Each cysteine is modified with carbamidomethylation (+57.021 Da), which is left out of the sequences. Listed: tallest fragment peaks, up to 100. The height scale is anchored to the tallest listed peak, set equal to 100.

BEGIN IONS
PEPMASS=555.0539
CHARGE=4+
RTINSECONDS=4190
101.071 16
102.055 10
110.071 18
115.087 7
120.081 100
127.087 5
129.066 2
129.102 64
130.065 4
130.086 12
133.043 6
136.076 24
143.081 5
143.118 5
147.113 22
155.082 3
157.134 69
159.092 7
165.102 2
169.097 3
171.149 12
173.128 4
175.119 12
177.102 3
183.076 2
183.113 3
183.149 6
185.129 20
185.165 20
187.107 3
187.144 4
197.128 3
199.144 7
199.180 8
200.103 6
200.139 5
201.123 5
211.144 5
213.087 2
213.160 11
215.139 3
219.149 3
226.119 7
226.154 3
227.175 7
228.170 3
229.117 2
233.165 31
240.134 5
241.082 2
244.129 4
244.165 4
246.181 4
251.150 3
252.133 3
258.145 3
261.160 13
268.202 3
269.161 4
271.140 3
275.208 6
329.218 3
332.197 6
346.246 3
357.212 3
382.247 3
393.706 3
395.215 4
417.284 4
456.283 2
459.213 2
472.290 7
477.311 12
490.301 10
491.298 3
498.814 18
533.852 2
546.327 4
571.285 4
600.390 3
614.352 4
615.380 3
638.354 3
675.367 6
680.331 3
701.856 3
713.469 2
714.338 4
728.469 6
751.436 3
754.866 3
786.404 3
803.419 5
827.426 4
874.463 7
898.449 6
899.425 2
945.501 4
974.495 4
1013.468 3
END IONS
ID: AIFLAAQKEADLAAQEEAAKK picked at isotope +1 (confidence 90%)
Calculated monoisotopic mass: 2215.1848 Da
Cleavages seen: 11 of 20
From protein: Large ribosomal subunit protein uL11m (MRPL11, Q9Y3B7)
Protein positions: 172-192
Identified fragments: 101.071 is immonium Q, 102.055 is immonium E, 120.081 is immonium F, 129.102 is y1-H2O, 130.086 is y1-NH3, 147.113 is y1, 157.134 is a2, 185.129 is b2, 271.140 is internal-AAQ, 275.208 is y2, 329.218 is y3-NH3, 332.197 is b3, 346.246 is y3, 393.706 is y7-NH3 2+, 417.284 is y4, 546.327 is y5, 675.367 is y6, 786.404 is y7-NH3, 803.419 is y7, 827.426 is b16-NH3 2+, 874.463 is y8, 945.501 is y9

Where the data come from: Taxonomy: Homo sapiens. Enzyme used for proteolysis: trypsin. Ions fragmented via HCD.